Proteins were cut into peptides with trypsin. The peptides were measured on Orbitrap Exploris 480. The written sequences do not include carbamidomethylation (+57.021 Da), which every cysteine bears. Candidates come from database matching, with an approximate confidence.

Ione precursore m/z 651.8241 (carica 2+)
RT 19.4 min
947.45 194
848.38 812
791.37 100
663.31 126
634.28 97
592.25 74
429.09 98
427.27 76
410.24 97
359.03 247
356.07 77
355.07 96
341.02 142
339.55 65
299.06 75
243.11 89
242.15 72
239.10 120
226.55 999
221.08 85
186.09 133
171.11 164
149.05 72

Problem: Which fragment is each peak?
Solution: [(663.31, "y6"), (791.37, "y7"), (848.38, "y8"), (947.45, "y9"), (171.11, "b2"), (242.15, "b3"), (243.11, "internal-GAN")]

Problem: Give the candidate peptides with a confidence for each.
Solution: LGANVGQNTDSAR
Probability: 99%
Runners-up: none

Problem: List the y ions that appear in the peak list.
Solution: y6, y7, y8 and y9.

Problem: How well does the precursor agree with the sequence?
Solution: The m/z should be 651.8235 in theory, so the error is +1.0 ppm.

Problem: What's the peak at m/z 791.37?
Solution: m/z 791.37 corresponds to y7, i.e. the last 7 residues (QNTDSAR), charge 1+.

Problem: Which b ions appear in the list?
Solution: b2 and b3.